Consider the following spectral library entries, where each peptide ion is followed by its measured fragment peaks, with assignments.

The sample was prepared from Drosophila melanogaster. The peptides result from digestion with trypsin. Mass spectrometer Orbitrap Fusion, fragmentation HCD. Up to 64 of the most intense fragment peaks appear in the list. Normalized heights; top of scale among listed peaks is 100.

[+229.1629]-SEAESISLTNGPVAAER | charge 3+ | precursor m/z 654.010
155.08 3 <internal GP>
158.09 3 <y1-NH3>
169.13 7 <internal PV-CO>
173.13 19 <internal SI-CO>
175.12 23 <y1>
183.11 4 <internal SI-H2O>
197.13 4 <internal PV>
199.07 3
201.12 8 <internal SI>
215.14 4 <internal LT>
216.10 3 <internal TN>
230.17 22 <intact tag>
269.12 4 <internal NGP>
270.14 11
273.12 3 <internal TNG>
284.16 5 <internal SLT-H2O>
287.13 3 <y2-NH3>
302.17 4 <internal SLT>
304.16 4 <y2>
317.20 5 <b1>
321.68 5 <y6++>
343.25 3
351.17 3
358.18 7 <y3-NH3>
367.18 4
375.20 11 <y3>
376.27 7
400.72 3
418.25 3 <a2>
429.21 4 <y4-NH3>
446.24 18 <y4>
458.23 4
467.24 6
489.29 4 <a3>
517.28 27 <b3>
545.30 10 <y5>
618.33 10 <a4>
622.40 4
642.36 32 <y6>
645.40 6
646.32 76 <b4>
682.35 3 <y7-NH3>
699.38 49 <y7>
705.36 13 <a5>
715.35 47 <b5-H2O>
733.36 100 <b5>
778.38 3
796.39 11 <y8-NH3>
800.43 3
813.42 43 <y8>
818.45 9 <a6>
828.43 10 <b6-H2O>
846.44 22 <b6>
897.44 15 <y9-NH3>
914.47 39 <y9>
915.46 69 <b7-H2O>
933.47 26 <b7>
1010.53 4 <y10-NH3>
1027.55 7 <y10>
1028.55 10 <b8-H2O>
1096.57 3 <y11-H2O>
1097.56 8 <y11-NH3>
1114.58 11 <y11>
1115.59 12 <y11 13C>
Chance of being right: 0.99

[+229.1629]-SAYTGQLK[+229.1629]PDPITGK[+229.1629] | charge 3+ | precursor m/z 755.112
176.16 3
188.16 3
229.17 2
230.17 51 <intact tag>
248.18 2
289.21 3 <a1>
313.24 3
317.20 7 <b1>
360.24 3 <a2>
376.27 10 <y1>
388.24 9 <b2>
433.30 11 <y2>
523.31 3 <a3>
534.34 21 <y3>
551.30 9 <b3>
570.34 4 <internal K[+229.1629]PD>
589.36 2
640.39 12
647.43 3 <y4>
652.35 7 <b4>
653.89 2
654.39 36 <b8++>
657.41 4 <y8++>
683.43 2 <internal LK[+229.1629]PD>
700.46 2
709.37 4 <b5>
722.94 2
723.44 3
724.44 4
726.40 2
726.47 2 <y5-H2O>
743.48 3
744.48 100 <y5>
749.11 2 <p-H2O+++>
751.42 2 <b10-H2O++>
757.48 2
759.93 5
760.43 85 <b10++>
806.50 2 <y11++>
809.43 4 <a6>
837.43 14 <b6>
857.02 2 <y12++>
859.51 3 <y6>
865.50 2 <b12++>
868.51 3
938.55 3 <y13++>
950.51 9 <b7>
956.56 28 <y7>
967.54 7
969.55 4
974.57 2
1017.58 3
1053.10 6
1053.60 13
1132.62 2
1149.64 3
1150.64 5
1152.65 5
1290.68 2
1307.77 3 <b8>
1361.73 3
1362.72 7
1364.73 7
1519.85 2 <b10>
Chance of being right: 0.99

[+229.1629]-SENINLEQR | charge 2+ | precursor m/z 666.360
158.09 13 <y1-NH3>
173.15 4
175.12 54 <y1>
176.16 4
186.15 3
188.16 6
200.14 8 <internal NI-CO>
226.12 4
228.13 11 <internal NI>
230.17 52 <intact tag>
240.10 6
248.18 6
252.10 4
268.14 11
269.12 11
285.17 5 <y2-H2O>
286.15 25 <y2-NH3>
289.21 11 <a1>
303.18 85 <y2>
314.68 5
317.20 17 <b1>
357.18 4 <internal ENI>
359.03 11
376.27 6
380.16 9
390.21 4
394.21 3
397.18 6
398.17 4
415.19 4 <y3-NH3>
418.25 10 <a2>
432.22 5 <y3>
446.24 26 <b2>
532.29 10 <a3>
545.30 8 <y4>
560.29 82 <b3>
602.33 5
642.32 11 <y5-NH3>
645.38 25 <a4>
657.35 9 <p-H2O++>
657.85 12 <p-NH3++>
659.35 14 <y5>
673.37 46 <b4>
690.40 5
707.43 3
759.42 9 <a5>
770.38 5 <b5-NH3>
772.43 10 <y6>
787.41 100 <b5>
869.45 6 <y7-NH3>
872.50 12 <a6>
886.47 25 <y7>
900.50 31 <b6>
1001.54 9 <a7>
1012.51 6 <b7-NH3>
1015.51 14 <y8>
1029.54 36 <b7>
1102.55 24
1156.56 10
1157.55 10
1159.57 11
1173.58 40
1174.58 70
1176.59 69
Chance of being right: 0.99

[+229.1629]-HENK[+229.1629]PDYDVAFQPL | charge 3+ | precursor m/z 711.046
120.08 17 <immonium F>
132.10 2 <y1>
165.10 2
175.12 4
176.16 2
181.10 2
183.15 2
188.16 2
191.12 2
209.09 2
213.09 2 <internal PD>
229.15 53 <y2>
230.17 23 <intact tag>
276.13 2 <internal FQ>
288.20 2
339.20 3 <y3-H2O>
339.23 2 <a1>
345.20 2
367.23 6 <b1>
376.28 5
393.89 2
463.31 2
470.29 5
484.29 14 <b4++>
486.59 8
491.18 4 <internal PDYD>
496.27 5 <b2>
563.27 1
590.33 34 <b6++>
610.31 3 <b3>
627.34 2
647.38 4
671.86 3 <b7++>
675.40 2
676.35 1
679.43 2
680.37 2
693.38 3
720.37 3 <b8-H2O++>
728.87 4
729.37 100 <b8++>
764.41 2
764.91 5
773.44 2
778.41 3
778.91 26 <b9++>
800.43 5
809.45 2
810.45 2
812.45 2
814.43 28 <b10++>
873.96 4
887.96 3 <b11++>
896.48 2
951.99 2 <b12++>
962.48 2
967.57 3 <b4>
1022.53 2
1024.53 1
1091.52 2
1266.65 2
1299.62 2
1300.62 4
1302.62 3
Chance of being right: 0.99

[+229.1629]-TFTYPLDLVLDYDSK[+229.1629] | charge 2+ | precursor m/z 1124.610
136.08 4 <immonium Y>
173.15 5
175.16 4
176.16 8
183.15 4 <internal PL-CO>
186.15 5
188.16 6
211.14 3 <internal PL>
229.12 4 <internal LD>
230.17 81 <intact tag>
244.13 4
287.19 7
303.22 16 <a1>
313.21 3
313.24 3
326.17 28 <internal PLD>
328.19 4 <internal DLV>
331.22 43 <b1>
376.27 22 <y1>
411.26 7
434.26 3
439.25 17 <internal PLDL>
450.29 15 <a2>
460.27 5 <b2-H2O>
463.31 100 <y2>
478.28 47 <b2>
489.23 3 <internal YPLD>
510.33 3
535.31 18
535.34 4
538.32 9 <internal PLDLV>
551.34 22 <a3>
561.32 22 <b3-H2O>
578.33 18 <y3>
579.33 88 <b3>
670.37 7
696.39 5
698.37 9
714.40 35 <a4>
724.39 17 <b4-H2O>
741.40 54 <y4>
742.40 77 <b4>
766.43 4
799.45 3
839.45 3 <b5>
856.42 22 <y5>
952.53 6 <b6>
969.51 24 <y6>
1023.53 3
1067.56 36 <b7>
1116.10 3 <p-NH3++>
1180.64 11 <b8>
1181.65 24 <y8>
1279.71 6 <b9>
1280.72 7 <b9 13C>
1296.68 6 <y9>
1393.80 3
1409.77 3 <y10>
1410.77 3 <y10 13C>
1489.81 3 <b11-H2O>
1506.82 19 <y11>
1507.82 24 <b11>
1669.88 3 <y12>
1670.89 5 <b12>
Chance of being right: 0.99

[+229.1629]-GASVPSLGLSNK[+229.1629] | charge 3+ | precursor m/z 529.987
120.08 2
143.12 7 <internal LG-CO>
157.10 4 <internal PS-CO>
167.08 8 <internal PS-H2O>
171.11 3 <internal LG>
175.12 3
185.09 6 <internal PS>
201.12 2 <internal SL>
230.17 46 <intact tag>
252.17 2
258.14 3 <internal ASV>
280.17 3
313.24 2
315.26 9
321.19 2
330.23 2 <a2>
330.27 3
343.25 12
355.20 5 <internal ASVP>
355.70 3
358.23 7 <b2>
376.28 31 <y1>
398.25 2
412.25 2
417.27 5 <a3>
427.25 5 <b3-H2O>
445.26 39 <b3>
449.76 2
473.29 7 <y2-NH3>
487.31 4
489.36 4
490.32 37 <y2>
498.32 3
508.63 2
516.33 28 <a4>
526.32 11 <b4-H2O>
543.33 2
544.33 100 <b4>
559.34 4 <y3-H2O>
560.32 6 <y3-NH3>
576.35 2
577.35 88 <y3>
618.40 2
635.38 2
640.39 3
641.38 3 <b5>
690.43 12 <y4>
700.42 7 <a6>
710.40 34 <b6-H2O>
715.45 11
716.46 19
728.41 46 <b6>
729.45 2 <y5-H2O>
747.46 33 <y5>
813.50 5 <a7>
823.49 2 <b7-H2O>
841.50 8 <b7>
860.54 3 <y6>
898.52 33 <b8>
901.50 2
901.58 3
902.59 5
904.60 5
947.57 3 <y7>
Chance of being right: 0.99